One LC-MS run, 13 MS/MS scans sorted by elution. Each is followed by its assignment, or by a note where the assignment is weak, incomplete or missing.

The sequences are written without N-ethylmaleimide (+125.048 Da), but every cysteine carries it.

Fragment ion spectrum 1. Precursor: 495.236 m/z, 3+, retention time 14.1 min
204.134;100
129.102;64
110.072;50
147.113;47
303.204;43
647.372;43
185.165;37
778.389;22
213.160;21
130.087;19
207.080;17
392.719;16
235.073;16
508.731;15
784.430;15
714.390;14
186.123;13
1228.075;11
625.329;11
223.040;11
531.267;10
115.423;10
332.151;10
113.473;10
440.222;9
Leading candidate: M(ox)SGGDHVHSGTVVGK [90%]
Chemical formula: C60H98N20O22S; Calculated mass: 1482.6885 Da; Intensity explained: 70%; Bond coverage: 6 of 14; Residues the ladder does not order: M1-S2, G3-V7, S9-V12
Fragment ions: 147.11: y1+, 204.13: y2+, 303.20: y3+, 647.37: y7+, 784.43: y8+, 392.72: y8++, 235.07: b2+, 129.10: y1-H2O+, 130.09: y1-NH3+, 186.12: y2-H2O+, 207.08: a2+, 110.07: imm(H)

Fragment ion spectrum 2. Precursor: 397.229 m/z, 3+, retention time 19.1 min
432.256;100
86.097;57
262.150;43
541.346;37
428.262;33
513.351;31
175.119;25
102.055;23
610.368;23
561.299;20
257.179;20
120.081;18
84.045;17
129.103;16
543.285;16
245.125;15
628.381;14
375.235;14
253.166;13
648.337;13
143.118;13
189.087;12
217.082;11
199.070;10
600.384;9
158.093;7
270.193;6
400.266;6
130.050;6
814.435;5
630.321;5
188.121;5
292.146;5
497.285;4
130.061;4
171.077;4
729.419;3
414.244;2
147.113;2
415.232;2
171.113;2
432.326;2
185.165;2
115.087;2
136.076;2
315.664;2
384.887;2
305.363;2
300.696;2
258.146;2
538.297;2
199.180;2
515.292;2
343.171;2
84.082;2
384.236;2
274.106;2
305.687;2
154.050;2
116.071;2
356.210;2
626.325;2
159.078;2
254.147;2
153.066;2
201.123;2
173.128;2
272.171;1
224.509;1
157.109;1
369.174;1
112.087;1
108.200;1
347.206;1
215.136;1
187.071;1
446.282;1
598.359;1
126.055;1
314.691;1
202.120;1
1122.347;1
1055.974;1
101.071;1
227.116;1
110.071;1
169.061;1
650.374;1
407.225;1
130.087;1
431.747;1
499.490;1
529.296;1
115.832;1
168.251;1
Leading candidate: IRTGLSEGLSR via the M+1 peak [99%]
Chemical formula: C49H89N17O17; Calculated mass: 1187.6622 Da; Intensity explained: 81%; Bond coverage: 9 of 10; Residues the ladder does not order: T3-G4
Fragment ions: 175.12: y1+, 262.15: y2+, 375.24: y3+, 188.12: y3++, 432.26: y4+, 561.30: y5+, 648.34: y6+, 538.30: y10++, 270.19: b2+, 428.26: b4+, 541.35: b5+, 628.38: b6+, 314.69: b6++, 814.44: b8+, 157.11: y1-H2O+, 158.09: y1-NH3+, 245.13: y2-NH3+, 414.24: y4-H2O+, 415.23: y4-NH3+, 543.29: y5-H2O+, 630.32: y6-H2O+, 315.66: y6-H2O++, 529.30: y10-H2O++, 253.17: b2-NH3+, 610.37: b6-H2O+, 305.69: b6-H2O++, 400.27: a4+, 513.35: a5+, 600.38: a6+, 143.12: int GL-CO, 159.08: int TG, 169.06: int EG-H2O, 171.11: int GL, 173.13: int LS-CO, 187.07: int EG, 189.09: int SE-CO, 199.07: int SE-H2O, 201.12: int LS, 217.08: int SE, 258.15: int GLS, 84.05: imm(E-H2O), 86.10: imm(L/I), 102.06: imm(E), 112.09: imm(R-NH3)

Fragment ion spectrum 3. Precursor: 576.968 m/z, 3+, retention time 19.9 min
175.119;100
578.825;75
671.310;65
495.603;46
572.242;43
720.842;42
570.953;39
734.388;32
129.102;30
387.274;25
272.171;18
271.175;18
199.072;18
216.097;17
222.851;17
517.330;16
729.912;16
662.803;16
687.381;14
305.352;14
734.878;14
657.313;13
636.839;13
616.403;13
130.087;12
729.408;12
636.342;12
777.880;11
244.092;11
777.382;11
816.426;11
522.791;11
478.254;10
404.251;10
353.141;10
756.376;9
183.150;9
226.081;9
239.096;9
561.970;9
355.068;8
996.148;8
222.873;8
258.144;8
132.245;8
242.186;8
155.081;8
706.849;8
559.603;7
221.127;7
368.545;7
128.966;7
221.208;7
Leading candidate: NEGRDLAREGNEVIR via the M+1 peak [99%]
Chemical formula: C69H118N26O26; Calculated mass: 1726.8711 Da; Intensity explained: 64%; Bond coverage: 9 of 14; Residues the ladder does not order: N1-E2, G3-R4, L6-A7, G10-E12
Fragment ions: 175.12: y1+, 387.27: y3+, 687.38: y6+, 816.43: y7+, 578.83: y10++, 636.34: y11++, 495.60: y13+++, 244.09: b2+, 572.24: b5+, 756.38: b7+, 671.31: b12++, 720.84: b13++, 777.38: b14++, 271.18: y2-NH3+, 478.25: y8-NH3++, 734.39: y13-NH3++, 226.08: b2-H2O+, 662.80: b12-NH3++, 216.10: a2+, 570.95: precursor-NH3+++, 636.84: y11++ 13C, 777.88: b14++ 13C

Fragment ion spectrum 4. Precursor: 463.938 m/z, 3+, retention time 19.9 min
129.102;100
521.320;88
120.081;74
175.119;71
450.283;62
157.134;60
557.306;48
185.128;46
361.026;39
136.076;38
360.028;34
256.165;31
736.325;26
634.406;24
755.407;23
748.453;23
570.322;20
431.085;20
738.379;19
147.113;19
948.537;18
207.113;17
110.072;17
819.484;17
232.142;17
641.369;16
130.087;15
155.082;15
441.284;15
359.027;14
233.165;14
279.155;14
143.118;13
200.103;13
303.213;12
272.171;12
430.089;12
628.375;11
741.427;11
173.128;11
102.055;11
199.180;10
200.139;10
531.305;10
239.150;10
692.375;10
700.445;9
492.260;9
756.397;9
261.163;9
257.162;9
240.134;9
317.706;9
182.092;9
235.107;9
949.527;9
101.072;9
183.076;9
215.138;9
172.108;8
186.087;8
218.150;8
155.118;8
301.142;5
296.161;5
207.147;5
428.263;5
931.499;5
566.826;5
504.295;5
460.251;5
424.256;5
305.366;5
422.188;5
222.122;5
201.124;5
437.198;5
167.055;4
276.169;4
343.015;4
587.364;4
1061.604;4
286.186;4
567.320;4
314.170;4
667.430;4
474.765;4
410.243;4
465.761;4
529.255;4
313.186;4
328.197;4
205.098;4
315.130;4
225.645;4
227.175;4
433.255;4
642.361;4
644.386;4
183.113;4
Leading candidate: KQAIEANLAFKR via the M+1 peak [99%]
Chemical formula: C62H105N19O17; Calculated mass: 1387.7936 Da; Intensity explained: 41%; Bond coverage: 10 of 11; Residues the ladder does not order: K1-Q2
Fragment ions: 175.12: y1+, 303.21: y2+, 450.28: y3+, 225.65: y3++, 521.32: y4+, 261.16: y4++, 634.41: y5+, 317.71: y5++, 748.45: y6+, 819.48: y7+, 410.24: y7++, 948.54: y8+, 474.77: y8++, 1061.60: y9+, 531.31: y9++, 566.83: y10++, 257.16: b2+, 328.20: b3+, 441.28: b4+, 570.32: b5+, 641.37: b6+, 755.41: b7+, 286.19: y2-NH3+, 433.26: y3-NH3+, 504.30: y4-NH3+, 931.50: y8-NH3+, 465.76: y8-H2O++, 239.15: b2-H2O+, 240.13: b2-NH3+, 120.08: b2-H2O++, 424.26: b4-NH3+, 738.38: b7-NH3+, 296.16: int AIE-H2O, 313.19: int QAI, 314.17: int AIE, 315.13: int EAN, 101.07: imm(Q), 102.06: imm(E)

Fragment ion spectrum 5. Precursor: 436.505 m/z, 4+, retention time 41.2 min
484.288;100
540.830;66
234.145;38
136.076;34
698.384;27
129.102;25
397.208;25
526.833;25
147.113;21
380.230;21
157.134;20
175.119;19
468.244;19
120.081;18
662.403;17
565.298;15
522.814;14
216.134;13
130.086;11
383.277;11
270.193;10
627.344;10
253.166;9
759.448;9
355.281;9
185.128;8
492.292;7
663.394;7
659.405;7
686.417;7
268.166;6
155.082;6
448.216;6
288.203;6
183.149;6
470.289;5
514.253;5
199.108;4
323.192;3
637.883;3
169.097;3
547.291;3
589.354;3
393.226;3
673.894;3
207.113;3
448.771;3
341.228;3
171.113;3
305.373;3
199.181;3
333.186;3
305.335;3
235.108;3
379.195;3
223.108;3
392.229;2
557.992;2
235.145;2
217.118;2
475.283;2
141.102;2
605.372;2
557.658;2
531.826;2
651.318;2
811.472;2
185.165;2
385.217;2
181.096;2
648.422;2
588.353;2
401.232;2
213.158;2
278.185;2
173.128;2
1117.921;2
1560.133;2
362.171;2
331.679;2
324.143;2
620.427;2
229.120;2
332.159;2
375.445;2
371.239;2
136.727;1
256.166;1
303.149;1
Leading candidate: ALRLEDLRIPPAYSK via the M+1 peak [99%]
Chemical formula: C79H132N22O22; Calculated mass: 1740.9887 Da; Intensity explained: 65%; Bond coverage: 12 of 14; Residues the ladder does not order: L4-D6
Fragment ions: 147.11: y1+, 234.15: y2+, 397.21: y3+, 199.11: y3++, 468.24: y4+, 565.30: y5+, 331.68: y6++, 522.81: y9++, 557.66: y14+++, 185.13: b2+, 341.23: b3+, 698.38: b6+, 811.47: b7+, 484.29: b8++, 323.19: b8+++, 540.83: b9++, 589.35: b10++, 637.88: b11++, 129.10: y1-H2O+, 130.09: y1-NH3+, 216.13: y2-H2O+, 217.12: y2-NH3+, 379.20: y3-H2O+, 547.29: y5-H2O+, 475.28: b8-H2O++, 531.83: b9-H2O++, 157.13: a2+, 141.10: int PA-CO, 169.10: int PA, 207.11: int AY-CO, 229.12: int DL, 235.11: int AY, 270.19: int LR, 332.16: int PAY, 383.28: int LRL, 385.22: int DLR, 136.08: imm(Y), 557.99: y14+++ 13C

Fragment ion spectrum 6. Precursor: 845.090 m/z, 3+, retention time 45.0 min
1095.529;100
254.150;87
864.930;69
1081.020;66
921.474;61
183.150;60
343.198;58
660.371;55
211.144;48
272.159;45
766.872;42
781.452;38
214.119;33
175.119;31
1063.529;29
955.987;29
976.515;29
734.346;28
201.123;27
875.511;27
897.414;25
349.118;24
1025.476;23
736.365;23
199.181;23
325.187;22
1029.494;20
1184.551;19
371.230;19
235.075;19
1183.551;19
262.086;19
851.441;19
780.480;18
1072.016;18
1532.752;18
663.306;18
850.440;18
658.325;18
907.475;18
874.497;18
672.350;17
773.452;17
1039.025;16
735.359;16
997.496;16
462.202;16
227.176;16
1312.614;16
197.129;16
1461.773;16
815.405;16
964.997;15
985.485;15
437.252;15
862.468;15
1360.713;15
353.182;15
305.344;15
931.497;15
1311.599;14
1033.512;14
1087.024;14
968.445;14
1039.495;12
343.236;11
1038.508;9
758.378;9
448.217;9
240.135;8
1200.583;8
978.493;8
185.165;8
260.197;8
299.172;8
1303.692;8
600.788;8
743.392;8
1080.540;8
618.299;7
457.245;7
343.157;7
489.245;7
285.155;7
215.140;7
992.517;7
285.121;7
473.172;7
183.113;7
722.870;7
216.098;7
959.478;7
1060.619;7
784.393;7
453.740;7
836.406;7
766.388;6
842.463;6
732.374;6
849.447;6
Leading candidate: AAAAGFEKGIDRDTEPVLSM(ox)NPLN via the M+1 peak [99%]
Chemical formula: C108H174N30O38S; Calculated mass: 2531.2326 Da; Intensity explained: 30%; Bond coverage: 12 of 23; Residues the ladder does not order: G5-F6, K8-E15, P22-L23
Fragment ions: 343.20: y3+, 457.25: y4+, 214.12: b3+, 285.16: b4+, 489.25: b6+, 618.30: b7+, 1532.75: b15+, 766.87: b15++, 815.41: b16++, 864.93: b17++, 921.47: b18++, 965.00: b19++, 1038.51: b20++, 1095.53: b21++, 1200.58: b23++, 325.19: y3-H2O+, 955.99: b19-H2O++, 1029.49: b20-H2O++, 1087.02: b21-NH3++, 349.12: int SM(ox)N, 462.20: int LSM(ox)N, 658.33: int PVLSM(ox)N

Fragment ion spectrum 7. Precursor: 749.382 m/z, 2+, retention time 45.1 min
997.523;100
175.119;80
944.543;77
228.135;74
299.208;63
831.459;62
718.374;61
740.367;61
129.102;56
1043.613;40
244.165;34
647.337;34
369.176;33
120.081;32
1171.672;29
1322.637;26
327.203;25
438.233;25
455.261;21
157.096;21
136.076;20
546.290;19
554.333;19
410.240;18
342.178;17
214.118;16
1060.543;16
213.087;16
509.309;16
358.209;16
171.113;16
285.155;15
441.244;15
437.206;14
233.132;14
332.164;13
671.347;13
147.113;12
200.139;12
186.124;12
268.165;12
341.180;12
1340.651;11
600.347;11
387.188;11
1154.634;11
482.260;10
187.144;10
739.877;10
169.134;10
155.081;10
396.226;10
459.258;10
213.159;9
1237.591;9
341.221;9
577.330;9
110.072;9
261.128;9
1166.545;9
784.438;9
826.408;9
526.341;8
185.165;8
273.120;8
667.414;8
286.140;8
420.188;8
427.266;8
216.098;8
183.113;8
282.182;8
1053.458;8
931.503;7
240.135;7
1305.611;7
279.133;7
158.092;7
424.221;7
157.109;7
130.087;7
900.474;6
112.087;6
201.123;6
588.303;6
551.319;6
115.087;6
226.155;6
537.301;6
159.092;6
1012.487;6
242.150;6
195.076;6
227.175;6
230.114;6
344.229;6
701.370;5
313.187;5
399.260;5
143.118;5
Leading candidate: RSQLGEIFEFDR via the M+1 peak [90%]
Chemical formula: C66H101N19O21; Calculated mass: 1495.7419 Da; Intensity explained: 19%; Bond coverage: 7 of 11; Residues the ladder does not order: S2-L4, G5-E6, F10-D11
Fragment ions: 175.12: y1+, 826.41: y6+, 1012.49: y8+, 1340.65: y11+, 671.35: b6+, 784.44: b7+, 931.50: b8+, 1060.54: b9+, 1322.64: b11+, 157.11: y1-H2O+, 158.09: y1-NH3+, 273.12: y2-NH3+, 420.19: y3-NH3+, 1305.61: b11-NH3+, 739.88: precursor-H2O++, 740.37: precursor-NH3++, 112.09: imm(R-NH3), 120.08: imm(F)

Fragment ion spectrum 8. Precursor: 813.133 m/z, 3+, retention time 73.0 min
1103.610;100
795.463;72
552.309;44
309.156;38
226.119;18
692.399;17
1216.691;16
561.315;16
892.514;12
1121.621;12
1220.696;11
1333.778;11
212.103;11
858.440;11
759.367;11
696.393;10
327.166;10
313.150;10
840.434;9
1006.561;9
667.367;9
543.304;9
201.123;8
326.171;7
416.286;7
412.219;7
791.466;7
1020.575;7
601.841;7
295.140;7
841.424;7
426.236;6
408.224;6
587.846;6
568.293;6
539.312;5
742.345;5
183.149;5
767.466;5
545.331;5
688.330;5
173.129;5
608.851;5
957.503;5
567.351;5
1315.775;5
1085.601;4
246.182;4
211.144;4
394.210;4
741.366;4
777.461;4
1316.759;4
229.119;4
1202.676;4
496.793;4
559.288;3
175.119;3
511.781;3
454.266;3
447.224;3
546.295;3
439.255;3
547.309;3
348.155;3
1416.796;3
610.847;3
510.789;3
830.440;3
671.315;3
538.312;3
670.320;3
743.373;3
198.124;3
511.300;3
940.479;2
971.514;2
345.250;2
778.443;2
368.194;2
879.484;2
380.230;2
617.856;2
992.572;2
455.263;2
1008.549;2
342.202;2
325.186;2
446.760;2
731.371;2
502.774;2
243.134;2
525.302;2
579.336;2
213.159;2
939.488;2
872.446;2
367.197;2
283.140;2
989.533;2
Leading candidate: KPLDIEVPQTVLPNTVFEAVVK via the M+1 peak [99%]
Chemical formula: C113H186N26O33; Calculated mass: 2435.3676 Da; Intensity explained: 80%; Bond coverage: 16 of 21; Residues the ladder does not order: K1-D4, N14-T15, V21-K22
Fragment ions: 246.18: y2+, 345.25: y3+, 173.13: y3++, 416.29: y4+, 545.33: y5+, 692.40: y6+, 791.47: y7+, 1006.56: y9+, 1103.61: y10+, 552.31: y10++, 1216.69: y11+, 608.85: y11++, 1315.78: y12+, 454.27: b4+, 567.35: b5+, 696.39: b6+, 795.46: b7+, 892.51: b8+, 446.76: b8++, 1020.58: b9+, 510.79: b9++, 1121.62: b10+, 561.32: b10++, 1220.70: b11+, 610.85: b11++, 1333.78: b12+, 989.53: y9-NH3+, 1085.60: y10-H2O+, 543.30: y10-H2O++, 778.44: b7-NH3+, 1202.68: b11-H2O+, 601.84: b11-H2O++, 1316.76: b12-NH3+, 767.47: a7+, 992.57: a9+, 183.15: int PL-CO, 198.12: int PQ-CO, 201.12: int TV, 211.14: int PL, 212.10: int PN, 213.16: int VL, 226.12: int PQ, 229.12: int LD, 243.13: int IE, 295.14: int PNT-H2O, 309.16: int PQT-H2O, 313.15: int PNT, 325.19: int VPQ, 326.17: int PLD, 327.17: int PQT, 342.20: int LDI, 348.16: int FEA, 412.22: int PNTV, 426.24: int VPQT, 439.26: int PLDI, 447.22: int VFEA, 559.29: int PNTVF, 667.37: int PLDIEV, 688.33: int PNTVFE

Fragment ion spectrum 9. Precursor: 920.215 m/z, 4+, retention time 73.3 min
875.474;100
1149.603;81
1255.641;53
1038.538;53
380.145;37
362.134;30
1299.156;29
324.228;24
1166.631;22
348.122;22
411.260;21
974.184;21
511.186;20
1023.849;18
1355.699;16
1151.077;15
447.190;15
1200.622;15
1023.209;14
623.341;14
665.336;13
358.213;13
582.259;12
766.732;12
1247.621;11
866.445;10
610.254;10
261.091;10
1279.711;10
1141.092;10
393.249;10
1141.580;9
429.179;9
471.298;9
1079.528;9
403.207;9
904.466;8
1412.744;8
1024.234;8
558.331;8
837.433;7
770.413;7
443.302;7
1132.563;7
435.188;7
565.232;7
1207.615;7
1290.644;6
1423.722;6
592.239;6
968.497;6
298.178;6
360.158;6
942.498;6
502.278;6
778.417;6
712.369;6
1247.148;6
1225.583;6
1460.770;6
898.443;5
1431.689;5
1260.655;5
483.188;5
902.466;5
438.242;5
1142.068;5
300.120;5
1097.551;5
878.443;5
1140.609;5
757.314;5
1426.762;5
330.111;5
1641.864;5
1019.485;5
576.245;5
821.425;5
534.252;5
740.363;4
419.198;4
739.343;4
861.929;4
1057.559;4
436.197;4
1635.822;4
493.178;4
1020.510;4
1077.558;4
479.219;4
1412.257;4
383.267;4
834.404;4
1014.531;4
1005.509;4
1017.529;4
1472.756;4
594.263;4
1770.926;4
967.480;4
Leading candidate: YSEMVFPLLSPDPSTNKETNFLKYPIYVGGNR via the M+1 peak [99%]
Chemical formula: C169H254N40O50S; Calculated mass: 3675.8283 Da; Intensity explained: 72%; Bond coverage: 21 of 31; Residues the ladder does not order: Y1-E3, P11-D12, P13-S14, T15-K17, T19-N20, G29-R32
Fragment ions: 403.21: y4+, 502.28: y5+, 665.34: y6+, 778.42: y7+, 875.47: y8+, 438.24: y8++, 1038.54: y9+, 1166.63: y10+, 1279.71: y11+, 1426.76: y12+, 1641.86: y14+, 1770.93: y15+, 1057.56: y18++, 1149.60: y20++, 766.73: y20+++, 1255.64: y22++, 837.43: y22+++, 1299.16: y23++, 866.45: y23+++, 1355.70: y24++, 1412.26: y25++, 1460.77: y26++, 974.18: y26+++, 1023.21: y27+++, 380.15: b3+, 511.19: b4+, 610.25: b5+, 757.31: b6+, 1140.61: y20-H2O++, 1141.09: y20-NH3++, 1247.15: y22-NH3++, 1290.64: y23-NH3++, 362.13: b3-H2O+, 493.18: b4-H2O+, 592.24: b5-H2O+, 1247.62: b22-NH3++, 582.26: a5+, 261.09: int EM, 298.18: int LSP, 300.12: int SPD, 324.23: int PLL, 330.11: int SEM-H2O, 348.12: int SEM, 358.21: int FPL, 360.16: int EMV, 411.26: int PLLS, 447.19: int SEMV, 471.30: int FPLL, 623.34: int PLLSPD

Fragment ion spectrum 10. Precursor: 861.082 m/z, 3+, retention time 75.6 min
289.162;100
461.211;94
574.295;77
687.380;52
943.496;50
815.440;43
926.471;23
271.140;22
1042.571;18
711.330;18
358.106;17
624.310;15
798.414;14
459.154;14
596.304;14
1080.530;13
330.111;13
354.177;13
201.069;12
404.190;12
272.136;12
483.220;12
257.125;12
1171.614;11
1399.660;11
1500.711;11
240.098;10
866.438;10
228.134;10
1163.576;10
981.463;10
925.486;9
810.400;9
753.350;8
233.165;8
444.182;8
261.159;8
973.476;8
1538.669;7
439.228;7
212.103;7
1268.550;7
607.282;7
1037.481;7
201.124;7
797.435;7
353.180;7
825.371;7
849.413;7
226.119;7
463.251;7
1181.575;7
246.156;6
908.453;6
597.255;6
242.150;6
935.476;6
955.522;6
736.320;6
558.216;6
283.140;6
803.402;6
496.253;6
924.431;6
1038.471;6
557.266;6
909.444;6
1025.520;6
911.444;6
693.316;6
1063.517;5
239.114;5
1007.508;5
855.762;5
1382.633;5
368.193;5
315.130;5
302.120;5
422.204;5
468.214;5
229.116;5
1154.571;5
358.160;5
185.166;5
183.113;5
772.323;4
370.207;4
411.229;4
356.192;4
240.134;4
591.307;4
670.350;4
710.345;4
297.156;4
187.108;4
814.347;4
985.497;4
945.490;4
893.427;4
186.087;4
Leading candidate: GVNPAGQEIDVTCEVQQLLGDNR via the M+1 peak [99%]
Chemical formula: C107H174N32O40S; Calculated mass: 2579.2286 Da; Intensity explained: 77%; Bond coverage: 19 of 22; Residues the ladder does not order: G1-N3, N22-R23
Fragment ions: 289.16: y2+, 404.19: y3+, 461.21: y4+, 574.30: y5+, 687.38: y6+, 815.44: y7+, 943.50: y8+, 1042.57: y9+, 1171.61: y10+, 1399.66: y11+, 1500.71: y12+, 271.14: b3+, 368.19: b4+, 439.23: b5+, 496.25: b6+, 624.31: b7+, 753.35: b8+, 866.44: b9+, 981.46: b10+, 1080.53: b11+, 1181.58: b12+, 1538.67: b14+, 272.14: y2-NH3+, 444.18: y4-NH3+, 557.27: y5-NH3+, 670.35: y6-NH3+, 797.44: y7-H2O+, 798.41: y7-NH3+, 925.49: y8-H2O+, 926.47: y8-NH3+, 463.25: y8-H2O++, 1154.57: y10-NH3+, 1382.63: y11-NH3+, 422.20: b5-NH3+, 607.28: b7-NH3+, 736.32: b8-NH3+, 849.41: b9-NH3+, 1163.58: b12-H2O+, 183.11: int VT-H2O, 186.09: int GQ, 201.12: int VT, 212.10: int NP, 226.12: int PAG, 228.13: int VQ, 242.15: int QL, 257.13: int QQ, 283.14: int NPA, 302.12: int TC-CO, 315.13: int GQE, 330.11: int TC, 354.18: int PAGQ, 356.19: int VQQ, 358.11: int CE, 358.16: int EID, 370.21: int QQL, 459.15: int TCE, 483.22: int PAGQE, 596.30: int PAGQEI

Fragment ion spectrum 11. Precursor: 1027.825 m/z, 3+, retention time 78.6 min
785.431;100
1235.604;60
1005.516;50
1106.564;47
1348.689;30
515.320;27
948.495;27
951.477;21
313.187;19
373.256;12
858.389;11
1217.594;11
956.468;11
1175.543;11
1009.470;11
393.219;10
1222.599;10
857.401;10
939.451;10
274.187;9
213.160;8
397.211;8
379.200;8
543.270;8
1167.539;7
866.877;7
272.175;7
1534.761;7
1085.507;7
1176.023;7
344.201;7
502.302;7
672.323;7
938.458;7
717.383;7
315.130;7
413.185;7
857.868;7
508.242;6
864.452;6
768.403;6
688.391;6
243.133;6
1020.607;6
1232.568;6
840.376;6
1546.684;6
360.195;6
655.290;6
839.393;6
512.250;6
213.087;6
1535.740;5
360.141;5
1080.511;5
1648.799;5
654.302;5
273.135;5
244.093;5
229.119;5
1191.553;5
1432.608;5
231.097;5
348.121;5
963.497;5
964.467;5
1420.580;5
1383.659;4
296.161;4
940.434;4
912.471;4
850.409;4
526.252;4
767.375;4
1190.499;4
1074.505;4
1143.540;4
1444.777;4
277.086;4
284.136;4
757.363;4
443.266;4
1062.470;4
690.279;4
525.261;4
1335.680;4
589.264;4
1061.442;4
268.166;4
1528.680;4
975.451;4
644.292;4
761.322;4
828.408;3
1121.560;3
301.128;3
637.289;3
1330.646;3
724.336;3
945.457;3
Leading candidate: YSIEQ(deam)VGVSVEFYGGELDGVSFSDPATVK via the M+1 peak [40%]; YSIEQVGVSVEFYGGELDGVSFSDPATVK via the M+2 peak [35%]
Fragment ions (top candidate): 515.32: y5+, 717.38: y7+, 864.45: y8+, 951.48: y9+, 1222.60: y12+, 1335.68: y13+, 1009.47: y19++, 964.47: b9+, 1143.54: y22-NH3++, 1175.54: b11-NH3+

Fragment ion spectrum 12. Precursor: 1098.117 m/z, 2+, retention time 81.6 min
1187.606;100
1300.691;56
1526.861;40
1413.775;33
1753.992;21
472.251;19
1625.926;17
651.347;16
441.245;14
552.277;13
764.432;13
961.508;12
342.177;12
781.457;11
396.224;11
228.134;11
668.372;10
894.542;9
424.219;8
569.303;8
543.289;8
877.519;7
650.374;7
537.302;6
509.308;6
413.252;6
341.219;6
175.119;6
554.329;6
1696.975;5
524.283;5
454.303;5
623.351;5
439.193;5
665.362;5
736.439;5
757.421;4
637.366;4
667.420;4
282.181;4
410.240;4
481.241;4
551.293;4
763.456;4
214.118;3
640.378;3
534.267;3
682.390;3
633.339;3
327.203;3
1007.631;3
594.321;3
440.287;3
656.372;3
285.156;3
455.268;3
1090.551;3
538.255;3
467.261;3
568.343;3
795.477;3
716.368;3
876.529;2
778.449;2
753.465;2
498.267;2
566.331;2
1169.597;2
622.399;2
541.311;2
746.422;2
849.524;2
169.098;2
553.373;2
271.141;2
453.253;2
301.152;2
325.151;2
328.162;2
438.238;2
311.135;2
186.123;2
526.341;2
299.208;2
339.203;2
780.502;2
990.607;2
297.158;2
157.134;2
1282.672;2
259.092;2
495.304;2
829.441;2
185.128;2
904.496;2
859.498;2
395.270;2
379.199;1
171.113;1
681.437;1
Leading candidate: GGLNVGAVLILPEGFTLAPAER via the M+1 peak [99%]
Chemical formula: C100H164N26O29; Calculated mass: 2193.2158 Da; Intensity explained: 77%; Bond coverage: 17 of 21; Residues the ladder does not order: G1-L3, P19-E21
Fragment ions: 175.12: y1+, 472.25: y4+, 543.29: y5+, 656.37: y6+, 757.42: y7+, 904.50: y8+, 961.51: y9+, 1090.55: y10+, 1187.61: y11+, 1300.69: y12+, 1413.78: y13+, 1526.86: y14+, 1625.93: y15+, 1696.98: y16+, 1753.99: y17+, 228.13: b3+, 342.18: b4+, 441.25: b5+, 498.27: b6+, 569.30: b7+, 668.37: b8+, 781.46: b9+, 894.54: b10+, 1007.63: b11+, 1169.60: y11-H2O+, 1282.67: y12-H2O+, 325.15: b4-NH3+, 424.22: b5-NH3+, 481.24: b6-NH3+, 551.29: b7-H2O+, 552.28: b7-NH3+, 651.35: b8-NH3+, 764.43: b9-NH3+, 876.53: b10-H2O+, 877.52: b10-NH3+, 990.61: b11-NH3+, 413.25: a5+, 541.31: a7+, 640.38: a8+, 753.47: a9+, 157.13: int LA-CO, 169.10: int AP, 171.11: int GL, 185.13: int LA, 186.12: int NV-CO, 214.12: int NV, 271.14: int NVG, 282.18: int LAP, 285.16: int GLN, 327.20: int LNV, 341.22: int GAVL

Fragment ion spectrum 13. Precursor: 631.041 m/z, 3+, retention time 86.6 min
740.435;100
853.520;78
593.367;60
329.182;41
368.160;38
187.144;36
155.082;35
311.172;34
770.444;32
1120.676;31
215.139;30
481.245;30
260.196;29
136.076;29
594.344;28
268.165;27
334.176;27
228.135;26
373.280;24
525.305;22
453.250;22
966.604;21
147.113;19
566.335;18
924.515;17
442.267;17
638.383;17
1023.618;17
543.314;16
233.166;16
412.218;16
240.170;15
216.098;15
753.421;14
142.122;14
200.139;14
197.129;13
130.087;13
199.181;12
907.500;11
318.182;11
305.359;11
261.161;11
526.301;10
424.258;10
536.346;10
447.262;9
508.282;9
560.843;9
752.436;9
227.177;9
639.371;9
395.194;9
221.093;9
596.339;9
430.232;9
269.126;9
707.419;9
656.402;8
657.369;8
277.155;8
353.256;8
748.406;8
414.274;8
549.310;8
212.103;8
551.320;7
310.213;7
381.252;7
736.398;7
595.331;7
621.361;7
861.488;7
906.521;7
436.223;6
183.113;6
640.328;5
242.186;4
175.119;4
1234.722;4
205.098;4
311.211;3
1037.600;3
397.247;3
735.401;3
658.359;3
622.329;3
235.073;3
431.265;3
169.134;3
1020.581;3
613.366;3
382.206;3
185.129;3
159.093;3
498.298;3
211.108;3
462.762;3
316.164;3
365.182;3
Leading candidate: ITNLTLNPGIIFGYLLK via the M+1 peak [99%]
Chemical formula: C91H148N20O23; Calculated mass: 1889.1026 Da; Intensity explained: 77%; Bond coverage: 15 of 16; Residues the ladder does not order: I1-T2
Fragment ions: 147.11: y1+, 260.20: y2+, 373.28: y3+, 187.14: y3++, 536.35: y4+, 593.37: y5+, 740.44: y6+, 853.52: y7+, 966.60: y8+, 1023.62: y9+, 1120.68: y10+, 560.84: y10++, 1234.72: y11+, 215.14: b2+, 329.18: b3+, 442.27: b4+, 543.31: b5+, 656.40: b6+, 770.44: b7+, 924.52: b9+, 1037.60: b10+, 130.09: y1-NH3+, 242.19: y2-H2O+, 197.13: b2-H2O+, 311.17: b3-H2O+, 424.26: b4-H2O+, 525.31: b5-H2O+, 638.38: b6-H2O+, 639.37: b6-NH3+, 752.44: b7-H2O+, 753.42: b7-NH3+, 1020.58: b10-NH3+, 414.27: a4+, 155.08: int PG, 199.18: int II-CO, 200.14: int NL-CO, 205.10: int FG, 212.10: int NP, 216.10: int TN, 221.09: int GY, 227.18: int II, 228.14: int NL, 233.17: int IF-CO, 261.16: int IF, 268.17: int PGI, 269.13: int NPG, 277.16: int YL, 318.18: int IFG, 334.18: int GYL, 368.16: int FGY, 381.25: int PGII, 382.21: int LNPG, 430.23: int TNLT, 431.27: int GIIF, 447.26: int GYLL, 481.25: int IFGY, 136.08: imm(Y)

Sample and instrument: The proteins had been digested by trypsin. Mass spectrometer Q Exactive HF, fragmentation HCD.